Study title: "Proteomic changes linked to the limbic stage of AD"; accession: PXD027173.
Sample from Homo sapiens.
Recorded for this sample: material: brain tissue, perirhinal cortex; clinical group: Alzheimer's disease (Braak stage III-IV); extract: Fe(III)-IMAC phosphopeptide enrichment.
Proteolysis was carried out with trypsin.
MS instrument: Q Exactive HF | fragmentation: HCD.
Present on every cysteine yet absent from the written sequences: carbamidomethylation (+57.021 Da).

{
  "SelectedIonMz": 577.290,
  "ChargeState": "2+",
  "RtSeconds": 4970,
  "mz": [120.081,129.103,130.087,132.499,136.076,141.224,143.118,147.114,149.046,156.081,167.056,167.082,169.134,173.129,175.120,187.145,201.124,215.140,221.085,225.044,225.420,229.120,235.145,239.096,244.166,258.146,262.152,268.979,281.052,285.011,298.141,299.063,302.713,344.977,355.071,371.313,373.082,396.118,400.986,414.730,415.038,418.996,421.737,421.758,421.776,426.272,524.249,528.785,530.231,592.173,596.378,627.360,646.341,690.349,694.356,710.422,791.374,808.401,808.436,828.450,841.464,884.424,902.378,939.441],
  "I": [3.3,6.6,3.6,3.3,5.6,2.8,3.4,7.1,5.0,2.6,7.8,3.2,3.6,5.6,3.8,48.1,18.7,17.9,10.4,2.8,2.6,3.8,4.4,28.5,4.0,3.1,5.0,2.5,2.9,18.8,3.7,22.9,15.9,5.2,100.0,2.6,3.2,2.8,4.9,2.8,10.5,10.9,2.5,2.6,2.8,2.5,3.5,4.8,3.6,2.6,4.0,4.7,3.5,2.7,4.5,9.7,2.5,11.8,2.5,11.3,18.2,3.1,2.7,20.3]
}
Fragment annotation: y1-H2O 129.103; y1-NH3 130.087; y1 147.114; a2 187.145; b2 215.140; y4-H3PO4 426.272; y4 524.249; y6-H3PO4 596.378; y6 694.356; y7-H3PO4 710.422; y7-NH3 791.374; y7 808.401; y8-H3PO4 841.464; y8 939.441
First choice: TLMNAVS[Phospho]PLK
Confidence in the match: very high
PTMs: phosphorylation on S7; Monoisotopic mass: 1152.5614 Da; Share of listed intensity explained: 29%; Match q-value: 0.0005; Protein: WASH complex subunit 5 (WASHC5, Q12768); Protein's organism: Homo sapiens